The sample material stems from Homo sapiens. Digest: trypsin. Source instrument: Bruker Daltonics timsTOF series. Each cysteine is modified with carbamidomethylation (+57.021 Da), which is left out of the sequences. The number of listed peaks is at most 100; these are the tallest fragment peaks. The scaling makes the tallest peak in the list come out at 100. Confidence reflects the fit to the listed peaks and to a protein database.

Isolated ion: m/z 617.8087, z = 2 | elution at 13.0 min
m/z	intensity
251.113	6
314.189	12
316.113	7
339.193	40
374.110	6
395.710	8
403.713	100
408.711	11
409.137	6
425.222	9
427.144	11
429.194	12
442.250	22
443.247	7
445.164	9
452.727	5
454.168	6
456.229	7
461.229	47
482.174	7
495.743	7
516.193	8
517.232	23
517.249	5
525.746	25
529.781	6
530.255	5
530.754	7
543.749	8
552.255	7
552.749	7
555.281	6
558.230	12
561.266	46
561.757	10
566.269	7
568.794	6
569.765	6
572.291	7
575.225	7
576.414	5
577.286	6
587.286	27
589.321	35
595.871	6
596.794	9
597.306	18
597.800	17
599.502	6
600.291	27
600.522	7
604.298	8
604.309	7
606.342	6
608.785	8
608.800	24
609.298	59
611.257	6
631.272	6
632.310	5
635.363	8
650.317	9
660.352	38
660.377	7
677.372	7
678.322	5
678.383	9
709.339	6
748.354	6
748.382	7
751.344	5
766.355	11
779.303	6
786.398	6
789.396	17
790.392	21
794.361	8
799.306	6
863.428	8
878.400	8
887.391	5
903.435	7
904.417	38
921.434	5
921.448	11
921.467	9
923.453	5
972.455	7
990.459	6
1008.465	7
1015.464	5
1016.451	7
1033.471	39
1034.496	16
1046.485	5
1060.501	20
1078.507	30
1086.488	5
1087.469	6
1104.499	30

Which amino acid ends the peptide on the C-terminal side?
R (arginine).

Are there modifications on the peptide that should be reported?
No modifications to list.

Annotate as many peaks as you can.
606.342,y4
677.372,y5
339.193,y5²⁺
403.713,y6²⁺
921.448,y7
461.229,y7²⁺
525.746,y8²⁺
561.266,y9²⁺
429.194,b4
558.230,b5
1060.501,b9
530.754,b9²⁺
314.189,y2-NH3
442.250,y3-NH3
589.321,y4-NH3
660.352,y5-NH3
789.396,y6-NH3
903.435,y7-H2O
904.417,y7-NH3
1033.471,y8-NH3
517.232,y8-NH3²⁺
1104.499,y9-NH3
552.255,y9-H2O²⁺
552.749,y9-NH3²⁺
611.257,b6-H2O
608.800,prec-H2O²⁺
609.298,prec-NH3²⁺
316.113,int. AED

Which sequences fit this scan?
* LAEDEAFQRR (prob. 0.99)

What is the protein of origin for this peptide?
Plectin (PLEC, Q15149), residues 2006 to 2015.